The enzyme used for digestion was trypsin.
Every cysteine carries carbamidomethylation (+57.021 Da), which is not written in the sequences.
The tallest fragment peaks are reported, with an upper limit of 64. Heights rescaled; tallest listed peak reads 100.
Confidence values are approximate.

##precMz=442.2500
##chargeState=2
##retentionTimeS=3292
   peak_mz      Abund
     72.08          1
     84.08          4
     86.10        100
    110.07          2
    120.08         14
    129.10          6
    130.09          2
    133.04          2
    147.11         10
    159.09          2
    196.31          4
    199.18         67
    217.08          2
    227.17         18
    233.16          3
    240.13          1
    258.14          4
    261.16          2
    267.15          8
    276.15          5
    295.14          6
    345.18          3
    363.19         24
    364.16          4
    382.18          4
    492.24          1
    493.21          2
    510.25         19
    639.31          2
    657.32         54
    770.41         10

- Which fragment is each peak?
  147.11 is y1 +K, 276.15 is y2 +E, 363.19 is y3 +S, 510.25 is y4 +F, 657.32 is y5 +F, 770.41 is y6 +L, 227.17 is b2 +LL, 129.10 is y1-H2O, 130.09 is y1-NH3, 258.14 is y2-H2O, 345.18 is y3-H2O, 492.24 is y4-H2O, 639.31 is y5-H2O, 199.18 is a2, 217.08 is internal SE, 233.16 is internal LF-CO, 261.16 is internal LF, 267.15 is internal FF-CO, 295.14 is internal FF, 364.16 is internal FFS-H2O, 382.18 is internal FFS, 84.08 is imm. K-NH3, 86.10 is imm. L/I, 120.08 is imm. F

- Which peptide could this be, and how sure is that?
  LLFFSEK
Match confidence: near certain, 99%

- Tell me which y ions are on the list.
  y1, y2, y3, y4, y5 and y6.

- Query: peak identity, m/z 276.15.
  The ion y2 gives the peak at m/z 276.15; it corresponds to the last 2 residues (EK), charge 1+.